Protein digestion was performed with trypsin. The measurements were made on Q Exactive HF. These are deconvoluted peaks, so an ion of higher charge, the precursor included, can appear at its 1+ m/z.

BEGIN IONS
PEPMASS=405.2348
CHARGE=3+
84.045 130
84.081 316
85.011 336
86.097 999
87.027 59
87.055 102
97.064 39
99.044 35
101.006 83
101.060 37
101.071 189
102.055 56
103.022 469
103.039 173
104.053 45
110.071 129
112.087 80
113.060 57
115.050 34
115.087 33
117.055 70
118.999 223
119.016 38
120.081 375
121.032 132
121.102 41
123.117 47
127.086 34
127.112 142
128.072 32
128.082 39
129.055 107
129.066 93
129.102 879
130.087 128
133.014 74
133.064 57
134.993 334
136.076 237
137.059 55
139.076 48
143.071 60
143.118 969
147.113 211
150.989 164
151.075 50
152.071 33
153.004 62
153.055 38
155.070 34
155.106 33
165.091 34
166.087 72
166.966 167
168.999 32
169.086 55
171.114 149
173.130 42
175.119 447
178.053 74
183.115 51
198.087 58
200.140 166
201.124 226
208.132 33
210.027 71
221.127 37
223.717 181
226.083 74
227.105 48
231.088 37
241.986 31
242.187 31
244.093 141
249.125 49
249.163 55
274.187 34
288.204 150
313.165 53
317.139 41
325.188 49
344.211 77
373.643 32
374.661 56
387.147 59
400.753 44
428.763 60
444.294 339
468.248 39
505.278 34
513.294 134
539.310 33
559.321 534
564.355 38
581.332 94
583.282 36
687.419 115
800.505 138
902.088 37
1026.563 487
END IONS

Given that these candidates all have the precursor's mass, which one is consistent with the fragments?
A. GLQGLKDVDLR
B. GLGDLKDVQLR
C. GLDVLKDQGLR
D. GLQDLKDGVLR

D, namely GLQDLKDGVLR. Number of matched b and y ions: 3 for A, 3 for B, 3 for C and 9 for D.

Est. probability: 0.99
Ion assignments: Imm-L/I at 86.097 | a2 at 143.118 | y5 at 559.321 | y9-NH3 at 1026.563 | y1 at 175.119 | y4 at 444.294 | Imm-K-NH3 at 84.081 | Imm-Q at 101.071 | y2 at 288.204 | b2 at 171.114 | y7 at 800.505 | y9-H2O++ at 513.294 | Imm-Q-NH3 at 84.045 | y6 at 687.419 | Imm-R-NH3 at 112.087 | y6++ at 344.211 | y7++ at 400.753